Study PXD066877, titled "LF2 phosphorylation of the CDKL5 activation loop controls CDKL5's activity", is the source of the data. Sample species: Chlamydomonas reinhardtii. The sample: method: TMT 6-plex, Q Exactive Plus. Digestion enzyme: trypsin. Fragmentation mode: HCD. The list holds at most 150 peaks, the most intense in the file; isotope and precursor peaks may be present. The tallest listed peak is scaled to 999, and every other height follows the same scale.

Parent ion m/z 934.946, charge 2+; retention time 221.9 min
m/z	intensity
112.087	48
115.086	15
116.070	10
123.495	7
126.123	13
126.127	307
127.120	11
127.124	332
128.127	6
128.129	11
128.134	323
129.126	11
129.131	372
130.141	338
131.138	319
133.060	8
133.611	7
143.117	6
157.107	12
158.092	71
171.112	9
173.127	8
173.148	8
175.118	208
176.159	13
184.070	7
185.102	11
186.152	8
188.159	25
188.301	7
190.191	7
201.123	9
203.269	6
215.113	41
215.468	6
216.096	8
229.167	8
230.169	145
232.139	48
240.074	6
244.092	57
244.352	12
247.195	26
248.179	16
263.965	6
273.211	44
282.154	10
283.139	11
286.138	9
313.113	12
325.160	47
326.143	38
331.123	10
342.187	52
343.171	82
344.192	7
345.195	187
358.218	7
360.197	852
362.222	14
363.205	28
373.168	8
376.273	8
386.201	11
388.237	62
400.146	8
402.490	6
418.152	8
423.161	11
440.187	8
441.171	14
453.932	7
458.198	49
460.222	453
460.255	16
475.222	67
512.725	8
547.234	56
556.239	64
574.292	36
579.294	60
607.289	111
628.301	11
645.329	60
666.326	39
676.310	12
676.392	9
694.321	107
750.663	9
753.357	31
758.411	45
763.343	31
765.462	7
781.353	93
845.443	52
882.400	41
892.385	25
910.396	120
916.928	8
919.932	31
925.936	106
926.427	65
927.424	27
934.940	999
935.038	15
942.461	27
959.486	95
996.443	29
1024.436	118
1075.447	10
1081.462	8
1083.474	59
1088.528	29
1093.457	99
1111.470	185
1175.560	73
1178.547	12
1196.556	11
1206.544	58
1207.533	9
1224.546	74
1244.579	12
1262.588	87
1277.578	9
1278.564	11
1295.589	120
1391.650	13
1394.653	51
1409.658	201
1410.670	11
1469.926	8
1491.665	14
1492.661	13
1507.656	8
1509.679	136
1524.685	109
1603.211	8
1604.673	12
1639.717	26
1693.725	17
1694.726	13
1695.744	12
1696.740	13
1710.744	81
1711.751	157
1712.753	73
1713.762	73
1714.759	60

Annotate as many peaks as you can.
immonium R-NH3 (112.087), reporter (126.123), reporter (126.127), reporter (127.120), reporter (127.124), reporter (128.127), reporter (128.129), reporter (128.134), reporter (129.126), reporter (129.131), reporter (130.141), reporter (131.138), internal AV-CO (143.117), y1-H2O (157.107), y1-NH3 (158.092), internal AV (171.112), internal SI-CO (173.127), y1 (175.118), internal SI (201.123), y2-NH3 (215.113), internal EN-CO (216.096), intact tag (230.169), y2 (232.139), internal EN (244.092), internal AVD (286.138), internal SEN-H2O (313.113), internal SEN (331.123), y3-H2O (342.187), y3-NH3 (343.171), b1 (345.195), y3 (360.197), internal NSIA (386.201), internal SSEN (418.152), y4-NH3 (458.198), b2 (460.222), y4 (475.222), y5 (574.292), a3 (579.294), b3 (607.289), y6-NH3 (628.301), y6 (645.329), a4 (666.326), b4-H2O (676.310), b4 (694.321), a5 (753.357), y7 (758.411), b5-H2O (763.343), b5 (781.353), y8 (845.443), a6 (882.400), b6-H2O (892.385), b6 (910.396), prec-H2O++ (925.936), prec++ (934.940), y9-NH3 (942.461), y9 (959.486), a7 (996.443), b7 (1024.436), a8 (1083.474), y10 (1088.528), b8-H2O (1093.457), b8 (1111.470), y11 (1175.560), a9 (1196.556), b9-H2O (1206.544), b9 (1224.546), y12-H2O (1244.579), y12 (1262.588), b10-H2O (1277.578), b10-NH3 (1278.564), b10 (1295.589), y13-H2O (1391.650), b11 (1394.653), y13 (1409.658), y13 13C (1410.670), b12-H2O (1491.665), b12-H2O 13C (1492.661), y14-NH3 (1507.656), b12 (1509.679), y14 (1524.685)

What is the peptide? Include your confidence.
(+229.16)-DDFSSENSIAVDQGR
Chance of being right: 99%

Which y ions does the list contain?
y1, y2, y3, y4, y5, y6, y7, y8, y9, y10, y11, y12, y13 and y14.

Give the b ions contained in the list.
b1, b2, b3, b4, b5, b6, b7, b8, b9, b10, b11 and b12.

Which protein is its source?
Dynein axonemal heavy chain 7 (CHLRE_02g141606v5, A0A2K3E486), residues 3096 to 3110; number of other genes with the same peptide: 1.